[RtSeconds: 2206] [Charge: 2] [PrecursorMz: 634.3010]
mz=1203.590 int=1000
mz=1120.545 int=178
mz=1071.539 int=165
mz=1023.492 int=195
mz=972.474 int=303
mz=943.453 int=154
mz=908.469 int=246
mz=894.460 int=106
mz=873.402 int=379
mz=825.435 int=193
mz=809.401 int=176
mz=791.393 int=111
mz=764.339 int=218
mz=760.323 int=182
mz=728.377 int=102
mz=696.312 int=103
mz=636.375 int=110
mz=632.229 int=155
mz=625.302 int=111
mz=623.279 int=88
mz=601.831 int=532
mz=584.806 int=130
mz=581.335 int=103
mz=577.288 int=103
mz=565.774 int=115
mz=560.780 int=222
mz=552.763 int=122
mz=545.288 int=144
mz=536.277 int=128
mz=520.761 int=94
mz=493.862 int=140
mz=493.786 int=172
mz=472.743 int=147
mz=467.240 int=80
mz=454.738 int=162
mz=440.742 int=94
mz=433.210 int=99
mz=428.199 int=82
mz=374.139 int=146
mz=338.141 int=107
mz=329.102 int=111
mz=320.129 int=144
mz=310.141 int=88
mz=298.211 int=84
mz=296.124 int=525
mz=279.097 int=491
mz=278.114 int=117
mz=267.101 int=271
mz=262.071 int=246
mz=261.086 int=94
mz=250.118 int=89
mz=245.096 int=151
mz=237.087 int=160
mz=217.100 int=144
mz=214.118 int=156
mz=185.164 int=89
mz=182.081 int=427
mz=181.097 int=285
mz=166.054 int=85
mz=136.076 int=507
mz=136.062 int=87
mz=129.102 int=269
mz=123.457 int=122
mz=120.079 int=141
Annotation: 182.081 (y1), 296.124 (y2), 636.375 (y5), 894.460 (y7), 1023.492 (y8), 1120.545 (y9), 560.780 (y9^2+), 245.096 (b2), 374.139 (b3), 632.229 (b5), 760.323 (b6), 873.402 (b7), 972.474 (b8), 278.114 (y2-H2O), 279.097 (y2-NH3), 181.097 (b2-CH4SO), 310.141 (b3-CH4SO), 809.401 (b7-CH4SO), 428.199 (b7-H2O^2+), 908.469 (b8-CH4SO), 217.100 (a2), 625.302 (prec-H2O^2+), 136.076 (immonium Y)
Call: M[Oxidation]PEEEKLVNY
Est. probability: 99%
Close rivals: none in contention
Modified residues: oxidation on M1
Elemental formula: C55H86N12O20S
Share of listed intensity explained: 44%
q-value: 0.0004
Protein: TBC1 domain family member 9 (TBC1D9, Q6ZT07)
Taxon: Homo sapiens
Measured neutral mass: 1266.587 Da
Residues whose order the peaks leave open: none

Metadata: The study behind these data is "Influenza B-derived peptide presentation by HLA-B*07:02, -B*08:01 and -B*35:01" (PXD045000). The sample was prepared from Homo sapiens. Sample conditions: strain: C1R.B*35:01; material: B-lymphoblastoid cells; genotype: transfected with HLA-B*35:01; treatment: uninfected; extract: HLA class I peptides immunopurified with W6/32 antibody; fraction: pool 6. Proteolytic digestion was not part of the sample preparation. Spectra were acquired on Q Exactive.